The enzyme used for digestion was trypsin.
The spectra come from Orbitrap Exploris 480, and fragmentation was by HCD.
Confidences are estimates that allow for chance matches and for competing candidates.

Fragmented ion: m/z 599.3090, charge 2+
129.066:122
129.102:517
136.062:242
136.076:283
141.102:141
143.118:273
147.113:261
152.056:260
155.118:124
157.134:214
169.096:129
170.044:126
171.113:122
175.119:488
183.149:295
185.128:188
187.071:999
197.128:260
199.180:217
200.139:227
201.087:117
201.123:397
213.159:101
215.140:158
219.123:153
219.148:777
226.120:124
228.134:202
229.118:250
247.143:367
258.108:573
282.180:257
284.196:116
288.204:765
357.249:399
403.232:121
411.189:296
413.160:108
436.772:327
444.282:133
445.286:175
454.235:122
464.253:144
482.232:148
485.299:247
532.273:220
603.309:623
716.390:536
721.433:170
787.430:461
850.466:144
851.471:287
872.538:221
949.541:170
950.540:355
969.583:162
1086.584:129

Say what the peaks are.
y(1) at 175.119, y(2) at 288.204, y(3) at 403.232, y(4) at 532.273, y(5) at 603.309, y(6) at 716.390, y(7) at 787.430, y(10) at 1086.584, b(4) at 411.189, b(5) at 482.232, a(2) at 197.128, int GEA at 258.108

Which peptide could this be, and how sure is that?
(pyro)-QIGEALAEDIR 0.99

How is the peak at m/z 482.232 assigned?
m/z 482.232 = b(5); the first 5 residues (QIGEA), charge 1+.

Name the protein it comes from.
DNA-binding transcriptional regulator of phosphonate uptake and biodegradation (phnF, Q1LQC3), residues 24 to 34.

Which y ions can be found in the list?
y1, y2, y3, y4, y5, y6, y7 and y10.